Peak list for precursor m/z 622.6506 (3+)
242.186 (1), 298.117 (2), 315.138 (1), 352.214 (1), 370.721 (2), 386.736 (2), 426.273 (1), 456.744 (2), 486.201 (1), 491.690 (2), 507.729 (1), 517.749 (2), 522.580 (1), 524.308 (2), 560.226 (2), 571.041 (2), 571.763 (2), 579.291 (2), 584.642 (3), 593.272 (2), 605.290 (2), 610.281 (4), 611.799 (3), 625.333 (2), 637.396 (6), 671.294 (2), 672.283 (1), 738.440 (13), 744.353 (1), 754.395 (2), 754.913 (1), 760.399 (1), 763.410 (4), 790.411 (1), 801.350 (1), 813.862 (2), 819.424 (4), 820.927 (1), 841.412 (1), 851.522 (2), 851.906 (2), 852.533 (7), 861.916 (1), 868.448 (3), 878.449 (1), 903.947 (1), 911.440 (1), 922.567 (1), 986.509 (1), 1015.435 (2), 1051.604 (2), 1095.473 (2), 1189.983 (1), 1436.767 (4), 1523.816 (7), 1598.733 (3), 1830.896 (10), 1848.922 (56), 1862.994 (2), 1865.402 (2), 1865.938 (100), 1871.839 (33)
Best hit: GGNNSFTHEALTLK[hydroxyisobutyryl]YK, 40%
Peaks accounted for:
m/z 524.308: y3
m/z 637.396: y4
m/z 738.440: y5
m/z 851.522: y6
m/z 426.273: y6²⁺
m/z 922.567: y7
m/z 1051.604: y8
m/z 1436.767: y11
m/z 1523.816: y12
m/z 819.424: y13²⁺
m/z 1015.435: b10
m/z 851.906: b15-NH3²⁺
m/z 1865.938: parent

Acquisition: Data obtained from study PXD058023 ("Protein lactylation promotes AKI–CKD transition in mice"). The sample under study is from Mus musculus. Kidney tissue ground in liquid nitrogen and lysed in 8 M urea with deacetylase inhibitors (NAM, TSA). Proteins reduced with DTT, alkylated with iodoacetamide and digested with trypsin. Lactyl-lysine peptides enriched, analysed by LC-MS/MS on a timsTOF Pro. The digestion used trypsin. Instrument = timsTOF Pro. Where isotope peaks gave a fragment's charge, it was converted to its singly charged m/z.